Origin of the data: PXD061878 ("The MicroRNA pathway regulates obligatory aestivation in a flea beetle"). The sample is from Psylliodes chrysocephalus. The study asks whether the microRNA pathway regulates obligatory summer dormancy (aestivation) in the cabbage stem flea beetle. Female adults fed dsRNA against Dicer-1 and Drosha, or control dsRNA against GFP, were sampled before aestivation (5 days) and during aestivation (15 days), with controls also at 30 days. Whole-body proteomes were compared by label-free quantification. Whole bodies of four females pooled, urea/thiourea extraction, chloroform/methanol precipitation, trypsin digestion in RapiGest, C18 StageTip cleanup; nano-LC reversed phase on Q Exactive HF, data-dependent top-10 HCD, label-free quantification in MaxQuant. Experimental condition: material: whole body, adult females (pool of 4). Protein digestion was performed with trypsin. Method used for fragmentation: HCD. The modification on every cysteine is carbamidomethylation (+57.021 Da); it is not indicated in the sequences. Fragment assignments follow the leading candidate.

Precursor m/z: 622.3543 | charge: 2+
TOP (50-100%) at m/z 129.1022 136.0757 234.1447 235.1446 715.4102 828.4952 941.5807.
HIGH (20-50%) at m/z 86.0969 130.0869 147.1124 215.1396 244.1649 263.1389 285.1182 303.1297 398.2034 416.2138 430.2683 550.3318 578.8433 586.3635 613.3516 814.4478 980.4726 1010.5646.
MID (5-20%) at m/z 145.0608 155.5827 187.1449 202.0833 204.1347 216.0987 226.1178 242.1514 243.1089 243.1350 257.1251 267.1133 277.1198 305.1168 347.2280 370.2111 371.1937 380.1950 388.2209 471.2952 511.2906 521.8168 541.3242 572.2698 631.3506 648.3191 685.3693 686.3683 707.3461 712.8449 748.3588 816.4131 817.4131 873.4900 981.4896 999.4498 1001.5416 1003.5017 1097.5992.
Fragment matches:
mz,ion
86.0969,immonium L/I
129.1022,y1-18
130.0869,y1-17
145.0608,b2
147.1124,y1
187.1449,TL-28 internal
202.0833,b3
215.1396,TL internal
216.0987,GGT internal
234.1447,y2
243.1350,LE internal
285.1182,b4-18
303.1297,b4
388.2209,a5
398.2034,b5-18
416.2138,b5
430.2683,y4
471.2952,y8^2+
511.2906,b6-18
521.8168,y9^2+
541.3242,y10-18^2+
550.3318,y10^2+
578.8433,y11^2+
586.3635,y5
613.3516,parent-18^2+
715.4102,y6
814.4478,b8
828.4952,y7
941.5807,y8
1010.5646,b10
1097.5992,b11
Top hit: SGGTLLERPVSK - very high
PTMs: none
Precursor mass error: +0.7 ppm
Explained intensity: 68%
Organism: Psylliodes chrysocephalus
Precursor neutral mass: 1242.694 Da